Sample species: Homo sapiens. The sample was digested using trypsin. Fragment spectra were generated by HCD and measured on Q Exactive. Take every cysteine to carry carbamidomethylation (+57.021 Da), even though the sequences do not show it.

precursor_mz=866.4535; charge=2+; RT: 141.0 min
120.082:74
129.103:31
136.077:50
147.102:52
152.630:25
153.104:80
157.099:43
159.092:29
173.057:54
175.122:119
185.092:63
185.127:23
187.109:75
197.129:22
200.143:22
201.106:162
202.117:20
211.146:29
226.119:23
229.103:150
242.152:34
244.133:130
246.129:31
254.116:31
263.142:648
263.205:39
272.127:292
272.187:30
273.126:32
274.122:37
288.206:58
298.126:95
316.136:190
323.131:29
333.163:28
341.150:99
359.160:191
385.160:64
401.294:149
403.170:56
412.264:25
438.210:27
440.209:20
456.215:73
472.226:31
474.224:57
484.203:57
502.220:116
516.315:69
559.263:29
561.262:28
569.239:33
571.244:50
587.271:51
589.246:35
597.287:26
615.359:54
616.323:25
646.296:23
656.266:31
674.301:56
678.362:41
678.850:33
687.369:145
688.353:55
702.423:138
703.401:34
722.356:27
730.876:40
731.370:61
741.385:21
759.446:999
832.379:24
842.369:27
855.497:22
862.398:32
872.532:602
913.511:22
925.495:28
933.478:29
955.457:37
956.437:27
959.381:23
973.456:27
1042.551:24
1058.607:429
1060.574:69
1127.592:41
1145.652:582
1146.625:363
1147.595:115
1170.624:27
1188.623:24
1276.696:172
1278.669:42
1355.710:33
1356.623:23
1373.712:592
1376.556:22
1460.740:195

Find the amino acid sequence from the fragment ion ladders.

The neutral mass calculated from the precursor m/z 866.4535 and charge 2+ is 1730.892 Da.

Stepping through the y ions from the C-terminus, beginning from water plus a proton (19.018):
y1 175.122: +156.104 = R
y2 288.206: +113.084 = L/I
y3 401.294: +113.088 = L/I
y4 516.315: +115.021 = D
y6 702.423: +186.108 = a gap that could be S + V
y7 759.446: +57.023 = G
y8 872.532: +113.086 = L/I
y9 1058.607: +186.075 = W
y10 1145.652: +87.045 = S
y11 1276.696: +131.044 = M
Remainder from the last y ion to MH+: 455.20 = a gap of unknown composition

b series, read from the N-terminus, beginning at a proton (1.007):
b2 173.057: +172.050 = a gap that could be D + G
b3 272.127: +99.070 = V
b4 359.160: +87.033 = S
b5 456.215: +97.055 = P
b7 674.301: +218.086 = a gap that could be A + F, or A + M(+15.99), or M + S
b9 973.456: +299.155 = a gap that could be L/I + W

From these steps alone: (172.050 Da)VSPMSWLG(186.108 Da)DLLR. L is written for L/I.

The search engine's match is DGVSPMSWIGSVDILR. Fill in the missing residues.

- DG: calculated 172.048, observed 172.050
- SV: calculated 186.100, observed 186.108
Calculated mass 1730.866 Da; observed 1730.892 Da.

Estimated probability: 0.99
Fragment matches:
* 129.103 = int(GV-CO)
* 157.099 = int(GV)
* 159.092 = imm(W)
* 173.057 = b2
* 175.122 = y1
* 185.092 = int(SP)
* 187.109 = int(VS)
* 201.106 = int(PM-CO)
* 229.103 = int(PM)
* 244.133 = a3
* 254.116 = b3-H2O
* 272.127 = b3
* 274.122 = int(SW)
* 288.206 = y2
* 298.126 = int(SPM-H2O)
* 316.136 = int(SPM)
* 341.150 = b4-H2O
* 359.160 = b4
* 401.294 = y3
* 403.170 = int(SPMS)
* 438.210 = b5-H2O
* 456.215 = b5
* 502.220 = int(PMSW)
* 516.315 = y4
* 569.239 = b6-H2O
* 646.296 = a7
* 656.266 = b7-H2O
* 674.301 = b7
* 678.362 = y12-H2O 2+
* 678.850 = y12-NH3 2+
* 687.369 = y12 2+
* 702.423 = y6
* 730.876 = y13 2+
* 759.446 = y7
* 842.369 = b8-H2O
* 855.497 = y8-NH3
* 872.532 = y8
* 955.457 = b9-H2O
* 973.456 = b9
* 1058.607 = y9
* 1145.652 = y10
* 1276.696 = y11
* 1355.710 = y12-H2O
* 1373.712 = y12
* 1460.740 = y13